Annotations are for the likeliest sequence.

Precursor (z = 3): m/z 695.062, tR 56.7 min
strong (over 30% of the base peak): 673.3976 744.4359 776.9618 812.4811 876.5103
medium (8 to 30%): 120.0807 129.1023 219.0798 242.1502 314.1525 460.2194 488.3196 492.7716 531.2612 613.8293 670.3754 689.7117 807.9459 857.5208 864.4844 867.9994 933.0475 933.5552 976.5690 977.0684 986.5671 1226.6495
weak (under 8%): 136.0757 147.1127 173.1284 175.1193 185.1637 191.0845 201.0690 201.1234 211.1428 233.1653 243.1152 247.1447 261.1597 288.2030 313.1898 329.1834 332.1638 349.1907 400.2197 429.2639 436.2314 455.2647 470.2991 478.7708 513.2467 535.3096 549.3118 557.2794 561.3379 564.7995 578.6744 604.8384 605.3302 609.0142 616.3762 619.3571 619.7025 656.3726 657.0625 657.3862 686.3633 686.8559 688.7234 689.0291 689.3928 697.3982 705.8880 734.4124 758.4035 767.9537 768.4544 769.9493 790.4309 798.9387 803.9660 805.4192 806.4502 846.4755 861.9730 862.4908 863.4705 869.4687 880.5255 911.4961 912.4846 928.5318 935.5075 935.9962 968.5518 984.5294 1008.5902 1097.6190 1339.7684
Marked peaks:
175.1193 y1 +R
288.2030 y2 +L
488.3196 y4 +SL
616.3762 y5 +Q
673.3976 y6 +G
744.4359 y7 +A
857.5208 y8 +L
429.2639 y8²⁺
986.5671 y9 +E
776.9618 y14²⁺
812.4811 y15²⁺ +A
876.5103 y16²⁺ +Q
933.0475 y17²⁺ +L
976.5690 y18²⁺ +S
219.0798 b2 +MS
332.1638 b3 +L
460.2194 b4 +Q
531.2612 b5 +A
436.2314 b8²⁺ +PSR
984.5294 b9 +L
492.7716 b9²⁺
1097.6190 b10 +L
549.3118 b10²⁺
1226.6495 b11 +E
613.8293 b11²⁺
670.3754 b12²⁺ +L
705.8880 b13²⁺ +A
734.4124 b14²⁺ +G
656.3726 y6-NH3
968.5518 y9-H2O
767.9537 y14-H2O²⁺
768.4544 y14-NH3²⁺
803.9660 y15-NH3²⁺
867.9994 y16-NH3²⁺
201.0690 b2-H2O
314.1525 b3-H2O
513.2467 b5-H2O
191.0845 a2
689.3928 precursor-NH3³⁺
173.1284 int(SL-CO)
201.1234 int(SL)
242.1502 int(LQ)
313.1898 int(LQA)
329.1834 int(SLQ)
400.2197 int(SLQA)
933.5552 y17²⁺ 13C
977.0684 y18²⁺ 13C
Rank 1: MSLQAPSRLLELAGQSLLR (0.99)
PTMs: none
Calculated mass: 2082.1619 Da
Bonds covered: 15 of 18
Observed mass: 2082.164 Da
Stretches of unproven order: P6-R8, S16-L17

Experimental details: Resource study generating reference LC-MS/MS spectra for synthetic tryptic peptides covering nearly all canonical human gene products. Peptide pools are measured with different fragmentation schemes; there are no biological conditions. The sample: run type: standard. Fragmentation = HCD. Origin: chemical peptide synthesis.